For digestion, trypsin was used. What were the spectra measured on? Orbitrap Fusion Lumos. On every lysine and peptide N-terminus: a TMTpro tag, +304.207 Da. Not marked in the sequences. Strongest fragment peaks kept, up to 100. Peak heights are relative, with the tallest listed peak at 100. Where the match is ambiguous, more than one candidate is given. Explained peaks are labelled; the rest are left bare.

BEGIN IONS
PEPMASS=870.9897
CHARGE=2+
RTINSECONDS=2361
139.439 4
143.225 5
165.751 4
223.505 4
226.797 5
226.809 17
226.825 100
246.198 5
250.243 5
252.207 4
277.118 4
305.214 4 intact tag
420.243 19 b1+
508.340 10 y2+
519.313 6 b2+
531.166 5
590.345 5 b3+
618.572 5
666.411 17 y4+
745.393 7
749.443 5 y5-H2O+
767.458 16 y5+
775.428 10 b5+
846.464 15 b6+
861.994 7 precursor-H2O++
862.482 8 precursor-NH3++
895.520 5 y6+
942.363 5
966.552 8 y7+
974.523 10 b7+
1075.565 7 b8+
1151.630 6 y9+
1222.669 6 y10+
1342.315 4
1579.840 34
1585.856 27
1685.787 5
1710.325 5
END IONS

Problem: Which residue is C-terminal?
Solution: K = lysine.

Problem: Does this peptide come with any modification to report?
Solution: No, none.

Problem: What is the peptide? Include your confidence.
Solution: DVAGQAQTGTGK (99%)

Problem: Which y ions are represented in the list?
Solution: y2, y4, y5, y6, y7, y9 and y10.

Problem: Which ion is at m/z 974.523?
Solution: The ion at m/z 974.523 is b7+, corresponding to the first 7 residues (DVAGQAQ), charge 1+.

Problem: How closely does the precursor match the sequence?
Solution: Compared with the calculated m/z (870.9904), the error amounts to -0.8 ppm.

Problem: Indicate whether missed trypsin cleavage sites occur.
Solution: There are none.